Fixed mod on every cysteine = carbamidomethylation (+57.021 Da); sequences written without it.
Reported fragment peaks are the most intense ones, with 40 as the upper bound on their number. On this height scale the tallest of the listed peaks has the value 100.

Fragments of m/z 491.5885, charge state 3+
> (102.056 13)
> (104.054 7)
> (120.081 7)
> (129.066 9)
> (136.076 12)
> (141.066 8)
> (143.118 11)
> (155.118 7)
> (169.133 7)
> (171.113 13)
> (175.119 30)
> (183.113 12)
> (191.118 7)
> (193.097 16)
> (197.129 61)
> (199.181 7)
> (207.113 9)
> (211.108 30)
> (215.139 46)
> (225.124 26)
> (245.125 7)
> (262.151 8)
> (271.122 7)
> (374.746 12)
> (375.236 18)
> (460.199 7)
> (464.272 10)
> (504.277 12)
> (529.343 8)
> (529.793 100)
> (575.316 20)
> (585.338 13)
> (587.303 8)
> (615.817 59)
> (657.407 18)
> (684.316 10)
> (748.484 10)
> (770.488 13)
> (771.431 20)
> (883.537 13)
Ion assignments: 175.119 y1 +R, 262.151 y2 +S, 375.236 y3 +L, 504.277 y4 +E, 575.316 y5 +A, 771.431 y7 +PV, 464.272 y8^2+ +R, 529.793 y9^2+ +M, 587.303 y10^2+ +D, 615.817 y11^2+ +G, 245.125 y2-NH3, 225.124 b2-H2O, 684.316 b6-H2O, 102.056 a1, 215.139 a2, 143.118 LG-CO internal, 169.133 PV-CO internal, 171.113 LG internal, 197.129 PV internal, 460.199 GDMR internal, 104.054 M immonium
Peptide matches:
- ELGDMRPVAELSR (prob. 99%)
Formula: C61H105N19O21S
Calculated monoisotopic mass: 1471.7453 Da
Intensity explained: 69%
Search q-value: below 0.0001
Organism: Paracoccus denitrificans
Precursor neutral mass: 1471.744 Da
Stretches of unproven order: E1-L2, P7-V8

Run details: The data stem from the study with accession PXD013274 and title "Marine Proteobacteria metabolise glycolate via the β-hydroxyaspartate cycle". The sample was taken from Paracoccus denitrificans PD1222. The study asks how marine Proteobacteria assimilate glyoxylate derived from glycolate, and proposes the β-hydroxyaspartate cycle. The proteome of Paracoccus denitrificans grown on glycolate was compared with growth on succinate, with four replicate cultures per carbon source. Sample conditions: strain: PD1222; material: cells; time: mid-exponential phase; extract: SDS lysate, tryptic peptides (SP3). The proteins were cleaved with trypsin. The mass spectrometer used for acquisition was Q Exactive.